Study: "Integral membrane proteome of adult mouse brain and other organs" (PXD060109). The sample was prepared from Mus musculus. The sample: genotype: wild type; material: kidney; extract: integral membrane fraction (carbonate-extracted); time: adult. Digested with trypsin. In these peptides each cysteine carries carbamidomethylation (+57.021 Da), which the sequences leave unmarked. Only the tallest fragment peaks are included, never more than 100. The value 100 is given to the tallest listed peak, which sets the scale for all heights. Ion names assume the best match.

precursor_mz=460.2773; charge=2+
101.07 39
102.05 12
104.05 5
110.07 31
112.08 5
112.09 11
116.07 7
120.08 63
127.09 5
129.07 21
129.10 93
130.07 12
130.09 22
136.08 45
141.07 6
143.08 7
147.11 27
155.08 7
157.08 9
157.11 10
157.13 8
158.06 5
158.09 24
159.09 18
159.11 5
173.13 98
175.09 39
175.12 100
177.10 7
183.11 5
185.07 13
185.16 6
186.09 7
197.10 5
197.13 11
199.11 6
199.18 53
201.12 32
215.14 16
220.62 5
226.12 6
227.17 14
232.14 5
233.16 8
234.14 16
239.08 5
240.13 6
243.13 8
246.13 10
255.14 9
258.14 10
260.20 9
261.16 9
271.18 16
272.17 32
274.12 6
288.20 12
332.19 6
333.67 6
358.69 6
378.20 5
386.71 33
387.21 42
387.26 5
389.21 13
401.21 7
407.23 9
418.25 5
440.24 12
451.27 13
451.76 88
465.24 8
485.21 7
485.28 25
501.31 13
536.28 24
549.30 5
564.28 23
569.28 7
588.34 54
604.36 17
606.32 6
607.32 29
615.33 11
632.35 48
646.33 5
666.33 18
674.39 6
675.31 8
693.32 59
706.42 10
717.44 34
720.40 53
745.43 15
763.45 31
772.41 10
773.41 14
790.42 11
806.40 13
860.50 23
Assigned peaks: 112.09: imm. R-NH3 | 120.08: imm. F | 157.11: y1-H2O | 158.09: y1-NH3 | 175.12: y1 | 197.10: b2-NH3 | 240.13: int GSL-H2O | 258.14: int GSL | 271.18: y2-NH3 | 288.20: y2 | 418.25: y3-NH3 | 451.27: precursor-H2O 2+ | 451.76: precursor-NH3 2+ | 485.28: b5 | 604.36: a6 | 615.33: b6-NH3 | 632.35: b6 | 706.42: y6 | 717.44: a7 | 745.43: b7 | 763.45: y7
Potential peptides: {"RGSLAFIR": "95%"}
Calculated monoisotopic mass: 918.5399 Da; Explained intensity: 29%; Cleavages seen: 5 of 7; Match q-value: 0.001; Order not fixed by the main ion series: S3-A5